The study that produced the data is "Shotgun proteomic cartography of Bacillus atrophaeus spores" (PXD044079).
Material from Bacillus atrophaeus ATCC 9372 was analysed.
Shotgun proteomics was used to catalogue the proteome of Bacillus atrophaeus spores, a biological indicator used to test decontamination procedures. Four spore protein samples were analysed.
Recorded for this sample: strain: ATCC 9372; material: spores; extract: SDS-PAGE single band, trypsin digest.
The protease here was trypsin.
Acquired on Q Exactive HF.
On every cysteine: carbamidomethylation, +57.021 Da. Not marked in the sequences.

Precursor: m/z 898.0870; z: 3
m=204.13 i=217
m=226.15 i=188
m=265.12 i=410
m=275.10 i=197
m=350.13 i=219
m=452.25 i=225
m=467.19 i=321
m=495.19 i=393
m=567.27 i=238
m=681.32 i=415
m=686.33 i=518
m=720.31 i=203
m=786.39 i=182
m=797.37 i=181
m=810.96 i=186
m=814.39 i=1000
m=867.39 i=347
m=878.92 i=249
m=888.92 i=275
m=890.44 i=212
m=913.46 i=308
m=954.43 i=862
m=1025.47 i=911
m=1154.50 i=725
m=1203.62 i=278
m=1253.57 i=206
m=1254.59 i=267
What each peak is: y2+ +GK = 204.13, y4+ +TF = 452.25, y6+ +ND = 681.32, y7+ +W = 867.39, y8+ +S = 954.43, y9+ +A = 1025.47, y10+ +E = 1154.50, y11+ +V = 1253.57, b3+ +EYG = 350.13, y14-H2O++ = 797.37, b2-H2O+ = 275.10, b4-H2O+ = 495.19, a2+ = 265.12, internal PK = 226.15, internal PKTETE = 686.33
Leading candidate: EYGYIPKTETEQVEASWNDTFGK
Estimated confidence: 90%
Modifications: none
Error: +1.9 ppm
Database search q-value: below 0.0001
Organism: Bacillus atrophaeus
Observed mass: 2691.239 Da
Residues the ladder does not order: E1-G3, Y4-Q12, N18-D19, T20-F21, G22-K23